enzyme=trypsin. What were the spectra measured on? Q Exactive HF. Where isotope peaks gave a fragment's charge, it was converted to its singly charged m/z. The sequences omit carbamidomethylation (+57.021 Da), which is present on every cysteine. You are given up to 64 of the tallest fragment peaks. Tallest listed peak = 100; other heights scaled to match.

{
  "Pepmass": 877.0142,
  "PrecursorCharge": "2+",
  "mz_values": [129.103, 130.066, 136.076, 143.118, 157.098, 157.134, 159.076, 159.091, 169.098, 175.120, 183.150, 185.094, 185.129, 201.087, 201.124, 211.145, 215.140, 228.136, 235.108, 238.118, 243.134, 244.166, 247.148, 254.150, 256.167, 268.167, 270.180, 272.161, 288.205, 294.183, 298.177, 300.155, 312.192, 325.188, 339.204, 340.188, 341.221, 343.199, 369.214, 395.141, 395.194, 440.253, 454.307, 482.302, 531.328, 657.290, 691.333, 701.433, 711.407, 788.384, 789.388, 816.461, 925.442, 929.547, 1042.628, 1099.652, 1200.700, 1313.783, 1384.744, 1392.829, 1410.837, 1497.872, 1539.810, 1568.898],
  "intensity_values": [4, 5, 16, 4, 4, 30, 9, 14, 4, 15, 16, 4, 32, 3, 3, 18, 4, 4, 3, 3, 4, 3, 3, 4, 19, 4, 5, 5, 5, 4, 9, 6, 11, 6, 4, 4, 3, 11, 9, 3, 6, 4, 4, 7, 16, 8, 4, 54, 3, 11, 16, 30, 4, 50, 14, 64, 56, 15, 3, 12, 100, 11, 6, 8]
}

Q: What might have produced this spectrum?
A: AIASPLTGILDGIGSVLR (confident, 99%)

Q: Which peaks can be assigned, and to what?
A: y_1 +R 175.120 | y_2 +L 288.205 | y_5 +GSV 531.328 | y_7 +GI 701.433 | y_8 +D 816.461 | y_9 +L 929.547 | y_10 +I 1042.628 | y_11 +G 1099.652 | y_12 +T 1200.700 | y_13 +L 1313.783 | y_14 +P 1410.837 | y_15 +S 1497.872 | y_16 +A 1568.898 | b_2 +AI 185.129 | b_3 +A 256.167 | b_4 +S 343.199 | b_5 +P 440.253 | b_8 +LTG 711.407 | y_14-H2O 1392.829 | b_4-H2O 325.188 | a_2 157.134 | internal SP-CO 157.098 | internal AS 159.076 | internal PL-CO 183.150 | internal SP 185.094 | internal PL 211.145 | internal LT 215.140 | internal GIG 228.136 | internal IAS-H2O 254.150 | internal IAS 272.161 | internal PLT-H2O 294.183 | internal SPL 298.177 | internal PLT 312.192 | internal IASP 369.214 | internal PLTGI 482.302

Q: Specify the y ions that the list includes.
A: y1, y2, y5, y7, y8, y9, y10, y11, y12, y13, y14, y15 and y16.

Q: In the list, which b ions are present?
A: b2, b3, b4, b5 and b8.

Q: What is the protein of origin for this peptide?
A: Cell shape-determining protein MreB (mreB3, A0ABY3Z6R2), residues 255 to 272.